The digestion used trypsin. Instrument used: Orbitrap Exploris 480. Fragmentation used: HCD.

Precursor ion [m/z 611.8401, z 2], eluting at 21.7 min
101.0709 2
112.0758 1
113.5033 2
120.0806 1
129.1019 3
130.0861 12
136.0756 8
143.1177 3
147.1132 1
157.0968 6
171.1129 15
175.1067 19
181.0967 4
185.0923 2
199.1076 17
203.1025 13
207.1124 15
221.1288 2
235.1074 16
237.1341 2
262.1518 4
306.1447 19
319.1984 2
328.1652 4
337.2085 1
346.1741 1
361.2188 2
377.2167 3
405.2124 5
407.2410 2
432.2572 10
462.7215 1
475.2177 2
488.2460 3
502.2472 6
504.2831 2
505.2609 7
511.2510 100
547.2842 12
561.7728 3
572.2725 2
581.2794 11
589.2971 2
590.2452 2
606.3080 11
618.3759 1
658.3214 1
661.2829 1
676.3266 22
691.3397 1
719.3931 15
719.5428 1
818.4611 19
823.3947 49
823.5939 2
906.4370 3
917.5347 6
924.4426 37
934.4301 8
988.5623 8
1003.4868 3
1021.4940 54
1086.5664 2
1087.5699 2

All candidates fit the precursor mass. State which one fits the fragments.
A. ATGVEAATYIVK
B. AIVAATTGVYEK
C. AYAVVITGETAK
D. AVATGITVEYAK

Chosen: C (AYAVVITGETAK). Matching the b and y ions to the spectrum gives 1 for A, 1 for B, 12 for C and 2 for D.

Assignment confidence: 99%
Annotation:
129.10,y1-H2O
130.09,y1-NH3
136.08,immonium Y
147.11,y1
207.11,a2
235.11,b2
306.14,b3
319.20,y3
377.22,a4
405.21,b4
504.28,b5
505.26,y5
606.31,y6
719.39,y7
818.46,y8
917.53,y9
988.56,y10
Another precursor seems to contribute: TTPTFEDAVSR (2+), giving b2 203.10, y2 262.15, y3 361.22, y4 432.26, y5 547.28, y6 676.33, y7 823.39, y8 924.44, y9 1021.49